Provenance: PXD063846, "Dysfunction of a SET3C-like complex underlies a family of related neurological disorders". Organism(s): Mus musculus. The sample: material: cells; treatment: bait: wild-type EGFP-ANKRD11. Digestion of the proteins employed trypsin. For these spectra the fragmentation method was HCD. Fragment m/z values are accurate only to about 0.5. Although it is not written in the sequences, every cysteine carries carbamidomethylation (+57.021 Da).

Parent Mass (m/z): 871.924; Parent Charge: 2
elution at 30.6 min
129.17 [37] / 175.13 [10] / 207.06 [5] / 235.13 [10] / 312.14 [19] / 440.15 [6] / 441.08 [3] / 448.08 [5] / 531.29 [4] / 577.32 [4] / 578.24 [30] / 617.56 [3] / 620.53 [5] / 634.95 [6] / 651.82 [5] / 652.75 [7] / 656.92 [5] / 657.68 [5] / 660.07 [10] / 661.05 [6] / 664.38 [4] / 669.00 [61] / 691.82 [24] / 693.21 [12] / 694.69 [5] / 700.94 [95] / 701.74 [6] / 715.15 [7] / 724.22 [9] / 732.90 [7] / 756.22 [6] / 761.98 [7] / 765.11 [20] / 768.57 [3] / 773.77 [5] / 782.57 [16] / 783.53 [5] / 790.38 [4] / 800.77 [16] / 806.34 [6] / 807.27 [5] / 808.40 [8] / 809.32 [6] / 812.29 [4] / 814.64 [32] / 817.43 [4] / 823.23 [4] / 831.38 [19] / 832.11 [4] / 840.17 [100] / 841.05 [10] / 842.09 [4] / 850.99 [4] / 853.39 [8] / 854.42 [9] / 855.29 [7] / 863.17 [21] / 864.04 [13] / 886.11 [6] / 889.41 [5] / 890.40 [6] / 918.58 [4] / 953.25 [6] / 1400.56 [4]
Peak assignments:
| m/z | ion |
|---|---|
| 175.13 | y1 |
| 312.14 | y2 |
| 578.24 | y4 |
| 693.21 | y5 |
| 806.34 | y6 |
| 1400.56 | y11 |
| 700.94 | y11^2+ |
| 765.11 | y12^2+ |
| 814.64 | y13^2+ |
| 440.15 | b4 |
| 577.32 | b5 |
| 790.38 | b7 |
| 691.82 | y11-18^2+ |
| 863.17 | parent-18^2+ |
Best match: DVKPHNVM[Oxidation]IDHEHR
Estimated confidence: 99%
Also possible: none found
Mods: oxidation on M8
Molecular formula: C73H115N25O23S
Calculated monoisotopic mass: 1741.8318 Da
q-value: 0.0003
Measured neutral mass: 1741.833 Da